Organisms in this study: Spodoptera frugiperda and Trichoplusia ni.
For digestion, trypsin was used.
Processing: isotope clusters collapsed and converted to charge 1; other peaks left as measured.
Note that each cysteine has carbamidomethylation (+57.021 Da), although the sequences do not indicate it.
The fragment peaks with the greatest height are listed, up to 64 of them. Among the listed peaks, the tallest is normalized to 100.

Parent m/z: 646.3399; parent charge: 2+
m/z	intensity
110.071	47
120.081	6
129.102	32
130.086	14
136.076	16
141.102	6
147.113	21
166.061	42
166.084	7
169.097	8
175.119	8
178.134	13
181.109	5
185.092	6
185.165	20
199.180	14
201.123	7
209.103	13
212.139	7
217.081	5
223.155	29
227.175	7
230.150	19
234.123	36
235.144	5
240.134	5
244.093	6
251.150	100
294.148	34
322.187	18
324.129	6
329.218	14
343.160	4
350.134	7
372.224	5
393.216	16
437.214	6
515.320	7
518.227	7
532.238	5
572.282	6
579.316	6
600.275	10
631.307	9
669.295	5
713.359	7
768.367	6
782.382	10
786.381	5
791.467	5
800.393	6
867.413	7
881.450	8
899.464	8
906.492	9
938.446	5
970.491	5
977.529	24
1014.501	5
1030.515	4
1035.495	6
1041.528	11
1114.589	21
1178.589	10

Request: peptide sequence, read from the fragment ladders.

The precursor sits at m/z 646.3399 with charge 2+, so the neutral mass is 1290.665 Da.

The y ions, taken from the C-terminus, build up from water plus a proton (19.018):
y1 147.113: +128.095 = K
y2 294.148: +147.035 = M(+15.99)
y3 393.216: +99.068 = V
y5 579.316: +186.100 = a gap consistent with S + V
y(n) 970.491: +391.175 = a gap that this step does not resolve
y(n) 1041.528: +71.037 = A
y(n) 1178.589: +137.061 = H
Mass difference, last y ion to MH+: 113.08 = L/I

Reading from the N-terminal end, the b series starts at a proton (1.007):
b2 251.150: +250.143 = a gap consistent with H + L/I
b3 322.187: +71.037 = A
b4 437.214: +115.027 = D
b5 600.275: +163.061 = Y
b6 713.359: +113.084 = L/I
b7 800.393: +87.034 = S
b8 899.464: +99.071 = V
What is left from the last b ion to MH+ less water: 374.20 = a gap that this step does not resolve

Peptide match LHADYLSVVM(ox)K; calc. mass 1290.664 Da. Telling L from I takes more than these masses.

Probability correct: 99%
Peak labels:
b2 251.15
imm(H) 110.07
y2 294.15
y1-H2O 129.10
a2 223.16
y9-CH4SO 977.53
y10-CH4SO 1114.59
y1 147.11
y2-CH4SO 230.15
b3 322.19
imm(Y) 136.08
y3 393.22
y1-NH3 130.09
y3-CH4SO 329.22
internal HA 209.10
y9 1041.53
b5 600.28
b7-H2O 782.38
y10 1178.59
y8-CH4SO 906.49
b8-H2O 881.45
b8 899.46
internal LS 201.12
internal ADY 350.13
b6 713.36
y5-CH4SO 515.32
b7 800.39
internal HAD 324.13
b4 437.21
a5 572.28
y5 579.32
internal HA-CO 181.11
y8 970.49
y7-CH4SO 791.47